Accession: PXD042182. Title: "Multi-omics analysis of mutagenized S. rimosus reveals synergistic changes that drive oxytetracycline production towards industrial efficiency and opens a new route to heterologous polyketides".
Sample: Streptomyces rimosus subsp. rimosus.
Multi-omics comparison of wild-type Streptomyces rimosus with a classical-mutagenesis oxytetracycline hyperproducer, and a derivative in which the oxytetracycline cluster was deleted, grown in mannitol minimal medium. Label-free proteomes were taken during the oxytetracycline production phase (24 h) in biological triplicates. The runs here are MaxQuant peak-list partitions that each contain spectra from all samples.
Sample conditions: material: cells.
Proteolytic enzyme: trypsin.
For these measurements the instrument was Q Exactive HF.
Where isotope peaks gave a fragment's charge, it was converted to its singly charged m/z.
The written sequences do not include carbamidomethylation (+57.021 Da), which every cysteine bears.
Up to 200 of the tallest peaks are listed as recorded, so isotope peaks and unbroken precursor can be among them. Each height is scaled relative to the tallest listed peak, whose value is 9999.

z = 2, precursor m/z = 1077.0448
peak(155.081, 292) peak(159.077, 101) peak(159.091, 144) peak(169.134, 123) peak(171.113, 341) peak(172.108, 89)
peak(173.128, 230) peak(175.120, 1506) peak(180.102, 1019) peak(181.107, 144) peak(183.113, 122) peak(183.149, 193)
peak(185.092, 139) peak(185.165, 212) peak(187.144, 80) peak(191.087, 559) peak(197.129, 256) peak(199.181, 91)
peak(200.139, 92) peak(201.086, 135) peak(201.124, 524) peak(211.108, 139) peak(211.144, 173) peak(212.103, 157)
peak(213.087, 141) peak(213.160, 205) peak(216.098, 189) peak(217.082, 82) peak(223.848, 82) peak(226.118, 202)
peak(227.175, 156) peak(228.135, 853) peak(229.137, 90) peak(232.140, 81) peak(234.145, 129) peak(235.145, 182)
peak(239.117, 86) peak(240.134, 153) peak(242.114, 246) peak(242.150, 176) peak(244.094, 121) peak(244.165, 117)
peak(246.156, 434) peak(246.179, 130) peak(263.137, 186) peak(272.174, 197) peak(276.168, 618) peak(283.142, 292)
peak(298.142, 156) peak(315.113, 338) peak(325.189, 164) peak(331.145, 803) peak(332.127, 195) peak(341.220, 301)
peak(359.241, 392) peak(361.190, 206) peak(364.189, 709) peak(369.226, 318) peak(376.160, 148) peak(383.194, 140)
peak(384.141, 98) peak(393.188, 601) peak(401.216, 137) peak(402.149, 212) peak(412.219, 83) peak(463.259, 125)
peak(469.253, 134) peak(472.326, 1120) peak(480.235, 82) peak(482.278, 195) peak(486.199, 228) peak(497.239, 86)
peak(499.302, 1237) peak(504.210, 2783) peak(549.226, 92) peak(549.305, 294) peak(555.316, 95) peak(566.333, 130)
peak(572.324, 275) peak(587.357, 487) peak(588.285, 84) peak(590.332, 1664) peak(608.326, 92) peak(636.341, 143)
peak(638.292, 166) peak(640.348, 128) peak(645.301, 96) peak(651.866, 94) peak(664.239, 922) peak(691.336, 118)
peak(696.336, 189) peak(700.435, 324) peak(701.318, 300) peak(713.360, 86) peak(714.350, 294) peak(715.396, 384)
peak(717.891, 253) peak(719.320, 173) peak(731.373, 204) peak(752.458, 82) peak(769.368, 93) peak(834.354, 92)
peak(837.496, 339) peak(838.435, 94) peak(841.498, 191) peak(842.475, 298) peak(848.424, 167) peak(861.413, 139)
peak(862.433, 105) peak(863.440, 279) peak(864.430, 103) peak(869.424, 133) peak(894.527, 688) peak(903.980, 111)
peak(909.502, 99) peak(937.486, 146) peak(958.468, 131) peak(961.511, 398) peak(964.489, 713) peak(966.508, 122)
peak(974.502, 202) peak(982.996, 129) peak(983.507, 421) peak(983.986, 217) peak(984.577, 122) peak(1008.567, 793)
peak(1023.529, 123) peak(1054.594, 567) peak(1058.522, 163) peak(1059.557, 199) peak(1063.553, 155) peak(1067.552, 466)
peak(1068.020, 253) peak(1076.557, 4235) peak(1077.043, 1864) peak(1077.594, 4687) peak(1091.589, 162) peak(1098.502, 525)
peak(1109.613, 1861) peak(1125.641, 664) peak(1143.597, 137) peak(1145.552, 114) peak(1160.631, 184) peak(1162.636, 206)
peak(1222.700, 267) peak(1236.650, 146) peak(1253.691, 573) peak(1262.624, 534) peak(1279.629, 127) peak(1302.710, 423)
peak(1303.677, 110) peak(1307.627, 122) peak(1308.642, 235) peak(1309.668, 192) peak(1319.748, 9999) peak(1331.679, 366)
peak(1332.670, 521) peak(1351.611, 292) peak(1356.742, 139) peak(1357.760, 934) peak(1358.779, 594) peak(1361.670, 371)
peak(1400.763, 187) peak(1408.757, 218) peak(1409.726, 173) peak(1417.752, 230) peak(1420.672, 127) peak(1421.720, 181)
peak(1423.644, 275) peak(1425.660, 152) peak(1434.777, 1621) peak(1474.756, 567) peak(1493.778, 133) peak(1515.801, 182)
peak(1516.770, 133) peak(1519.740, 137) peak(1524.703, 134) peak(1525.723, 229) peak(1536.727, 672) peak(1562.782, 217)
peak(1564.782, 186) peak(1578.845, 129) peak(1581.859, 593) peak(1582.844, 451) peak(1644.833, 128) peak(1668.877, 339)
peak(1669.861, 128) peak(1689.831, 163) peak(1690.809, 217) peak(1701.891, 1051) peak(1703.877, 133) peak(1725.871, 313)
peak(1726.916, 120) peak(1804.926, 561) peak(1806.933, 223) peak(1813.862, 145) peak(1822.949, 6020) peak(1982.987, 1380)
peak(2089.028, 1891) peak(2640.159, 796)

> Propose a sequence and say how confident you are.
AVCPGSFDPITNGHLDIIAR - near certain, 99%

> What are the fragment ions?
1319.748 y12, 1822.949 y17, 504.210 internal PGSFD, 1077.043 precursor²⁺, 1109.613 y10, 1434.777 y13, 175.120 y1, 1982.987 y18, 472.326 y4, 331.145 b3, 1008.567 y9, 894.527 y8, 1581.859 y14, 1804.926 y17-H2O, 587.357 y5, 246.156 y2, 1302.710 y12-NH3, 359.241 y3, 171.113 b2, 837.496 y7, 1668.877 y15, 315.113 internal CPG, 700.435 y6, 701.318 b7-H2O, 155.081 internal PG, 1222.700 y11, 717.891 y13²⁺, 242.114 internal PGS, 1417.752 y13-NH3, 183.149 internal PI-CO, 216.098 internal TN, 211.144 internal PI, 719.320 b7, 1091.589 y10-H2O, 227.175 internal II, 213.087 internal DP, 185.092 internal DP-CO, 982.996 y18-H2O²⁺, 555.316 y10²⁺, 651.866 y12-NH3²⁺, 834.354 b8, 199.181 internal II-CO

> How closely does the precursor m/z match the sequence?
theoretical_mz=1077.0440; error=+0.7 ppm.

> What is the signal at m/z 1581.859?
The signal at m/z 1581.859 is annotated y14: the last 14 residues (FDPITNGHLDIIAR), charge 1+.